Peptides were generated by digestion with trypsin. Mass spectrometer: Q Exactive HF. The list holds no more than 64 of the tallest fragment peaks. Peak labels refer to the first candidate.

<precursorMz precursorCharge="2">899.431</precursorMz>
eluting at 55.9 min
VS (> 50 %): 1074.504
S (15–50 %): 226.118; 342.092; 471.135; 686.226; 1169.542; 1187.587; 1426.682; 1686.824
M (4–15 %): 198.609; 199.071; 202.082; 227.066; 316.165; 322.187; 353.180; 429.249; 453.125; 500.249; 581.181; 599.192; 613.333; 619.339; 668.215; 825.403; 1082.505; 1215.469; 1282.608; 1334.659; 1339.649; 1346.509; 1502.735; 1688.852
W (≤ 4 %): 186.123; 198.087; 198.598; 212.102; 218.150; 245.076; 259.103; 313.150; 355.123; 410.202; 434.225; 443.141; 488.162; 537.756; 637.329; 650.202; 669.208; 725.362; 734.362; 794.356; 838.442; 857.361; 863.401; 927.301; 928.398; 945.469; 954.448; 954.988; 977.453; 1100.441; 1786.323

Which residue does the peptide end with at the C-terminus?
Arginine (R).

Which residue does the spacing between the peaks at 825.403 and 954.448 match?
Gap 129.045: glutamate (E), residue mass 129.043.

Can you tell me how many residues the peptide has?
17 residues.

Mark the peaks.
y(2) +FR 322.19, y(5) +SLD 637.33, y(7) +ST 825.40, y(8) +E 954.45, y(9) +Q 1082.51, y(10) +S 1169.54, y(12) +GL 1339.65, y(13) +S 1426.68, b(2) +NS 202.08, b(3) +G 259.10

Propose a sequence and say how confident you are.
NSGLSGLSQESTSLDFR [0.99]

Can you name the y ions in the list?
y2, y5, y7, y8, y9, y10, y12 and y13.